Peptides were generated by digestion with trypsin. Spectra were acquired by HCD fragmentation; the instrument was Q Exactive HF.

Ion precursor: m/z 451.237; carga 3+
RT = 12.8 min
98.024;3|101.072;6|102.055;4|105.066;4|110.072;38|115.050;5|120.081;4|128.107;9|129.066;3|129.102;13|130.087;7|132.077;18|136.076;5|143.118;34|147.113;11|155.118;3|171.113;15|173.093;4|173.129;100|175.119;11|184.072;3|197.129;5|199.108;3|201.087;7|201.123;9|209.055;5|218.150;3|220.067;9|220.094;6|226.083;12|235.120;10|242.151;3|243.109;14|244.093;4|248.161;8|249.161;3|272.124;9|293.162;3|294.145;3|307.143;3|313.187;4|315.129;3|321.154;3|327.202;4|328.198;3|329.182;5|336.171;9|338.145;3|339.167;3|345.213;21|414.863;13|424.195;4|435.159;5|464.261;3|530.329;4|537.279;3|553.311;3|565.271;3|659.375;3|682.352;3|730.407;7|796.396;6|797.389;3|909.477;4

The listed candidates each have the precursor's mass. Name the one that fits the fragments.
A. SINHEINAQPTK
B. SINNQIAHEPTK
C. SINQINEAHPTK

C
Matched b and y ions per candidate: 4 for A, 5 for B and 8 for C.

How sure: 98%
Fragment assignments:
147.113: y1
248.161: y2
345.213: y3
553.311: y5
682.352: y6
796.396: y7
909.477: y8
201.123: b2
129.102: y1-H2O
130.087: y1-NH3
327.202: y3-H2O
464.261: y4-H2O
173.129: a2
171.113: internal PT-CO
173.093: internal EA-CO
199.108: internal PT
201.087: internal EA
226.083: internal NE-H2O
235.120: internal HP
242.151: internal QI
243.109: internal NQ
244.093: internal NE
315.129: internal NEA
338.145: internal EAH
101.072: Q immonium
102.055: E immonium
110.072: H immonium